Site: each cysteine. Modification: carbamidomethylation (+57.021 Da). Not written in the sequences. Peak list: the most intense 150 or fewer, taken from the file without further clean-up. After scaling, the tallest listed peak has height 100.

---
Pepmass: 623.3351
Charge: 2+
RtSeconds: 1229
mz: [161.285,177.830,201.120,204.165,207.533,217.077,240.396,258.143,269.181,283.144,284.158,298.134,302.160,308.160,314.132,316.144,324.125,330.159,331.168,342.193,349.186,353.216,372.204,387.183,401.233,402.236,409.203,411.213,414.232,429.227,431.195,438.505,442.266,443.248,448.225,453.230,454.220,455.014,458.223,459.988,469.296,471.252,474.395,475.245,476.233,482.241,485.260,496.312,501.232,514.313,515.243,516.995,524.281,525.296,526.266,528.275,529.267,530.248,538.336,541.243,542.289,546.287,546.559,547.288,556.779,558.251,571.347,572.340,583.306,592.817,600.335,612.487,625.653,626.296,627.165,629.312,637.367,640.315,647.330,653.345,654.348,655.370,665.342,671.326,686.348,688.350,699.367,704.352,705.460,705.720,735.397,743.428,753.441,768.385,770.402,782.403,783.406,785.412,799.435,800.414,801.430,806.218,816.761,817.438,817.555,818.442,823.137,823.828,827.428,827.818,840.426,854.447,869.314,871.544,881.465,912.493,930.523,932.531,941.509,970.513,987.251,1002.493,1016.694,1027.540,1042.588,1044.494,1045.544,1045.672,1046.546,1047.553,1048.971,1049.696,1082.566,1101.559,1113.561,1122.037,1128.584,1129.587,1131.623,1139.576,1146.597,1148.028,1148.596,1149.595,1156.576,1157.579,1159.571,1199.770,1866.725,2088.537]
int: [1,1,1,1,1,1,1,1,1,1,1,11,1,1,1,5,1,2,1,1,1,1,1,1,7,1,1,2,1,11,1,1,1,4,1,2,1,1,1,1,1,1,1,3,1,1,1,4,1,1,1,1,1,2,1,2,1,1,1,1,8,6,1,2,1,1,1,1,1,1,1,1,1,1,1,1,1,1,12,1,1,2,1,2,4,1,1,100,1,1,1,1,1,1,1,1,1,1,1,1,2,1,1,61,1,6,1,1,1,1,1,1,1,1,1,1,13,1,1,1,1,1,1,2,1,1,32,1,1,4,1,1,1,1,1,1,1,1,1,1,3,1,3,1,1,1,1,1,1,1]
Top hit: VTDILGTAQAEK (prob. 0.99)
Calculated monoisotopic mass: 1244.6612 Da | Precursor mass error: -4.5 ppm | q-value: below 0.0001 | Protein match: Translocation protein sec66 (PDIGIT_LOCUS2169, A0A9W4U505) | Position in protein: 161-172 | Protein's organism: Periconia digitata | Measured neutral mass: 1244.656 Da | Order taken from the database: Q9-A10, E11-K12
Fragment assignments: 201.120 = b2+; 258.143 = y2-H2O+; 298.134 = b3-H2O+; 316.144 = b3+; 330.159 = y3-NH3+; 401.233 = a4+; 402.236 = a4+ 13C; 411.213 = b4-H2O+; 429.227 = b4+; 443.248 = internal-TDIL; 458.223 = y4-NH3+; 475.245 = y4+; 528.275 = y5-H2O+; 529.267 = y5-NH3+; 546.287 = y5+; 547.288 = y5+ 13C; 629.312 = y6-H2O+; 647.330 = y6+; 686.348 = y7-H2O+; 704.352 = y7+; 799.435 = y8-H2O+; 800.414 = y8-NH3+; 817.438 = y8+; 818.442 = y8+ 13C; 881.465 = b9-H2O+; 912.493 = y9-H2O+; 930.523 = y9+; 970.513 = b10+; 1027.540 = y10-H2O+; 1045.544 = y10+; 1046.546 = y10+ 13C; 1128.584 = y11-H2O+; 1129.587 = y11-H2O+ 13C; 1146.597 = y11+

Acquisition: Origin (species): Periconia digitata. Sample details: strain: Y3 (CNCM I-4278); material: mycelium. Enzyme used for proteolysis: trypsin. Data acquired on timsTOF Pro.